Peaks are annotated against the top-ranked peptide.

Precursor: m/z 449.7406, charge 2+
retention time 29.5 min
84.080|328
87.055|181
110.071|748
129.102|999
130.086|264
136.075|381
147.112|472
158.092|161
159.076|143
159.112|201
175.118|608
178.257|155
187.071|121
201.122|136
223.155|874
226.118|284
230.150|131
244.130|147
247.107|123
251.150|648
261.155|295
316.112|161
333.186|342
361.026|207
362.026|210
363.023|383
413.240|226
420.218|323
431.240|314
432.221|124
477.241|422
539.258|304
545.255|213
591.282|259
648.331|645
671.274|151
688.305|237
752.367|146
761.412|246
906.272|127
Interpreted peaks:
* 147.11 = y1
* 261.16 = y2
* 648.33 = y6
* 761.41 = y7
* 251.15 = b2
* 539.26 = b5
* 752.37 = b7
* 129.10 = y1-H2O
* 130.09 = y1-NH3
* 244.13 = y2-NH3
* 223.16 = a2
* 84.08 = immonium K-NH3
* 87.06 = immonium N
* 110.07 = immonium H
Call: HISSNVNK (firm, 98%)
Mods: none; Theoretical neutral mass: 897.4668 Da; Explained intensity: 51%; Backbone bonds with an ion: 5 of 7; Neutral mass: 897.467 Da

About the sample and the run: Experimental condition: organism: Saccharomyces cerevisiae. The proteins had been digested by trypsin. MS/MS fragmentation: HCD.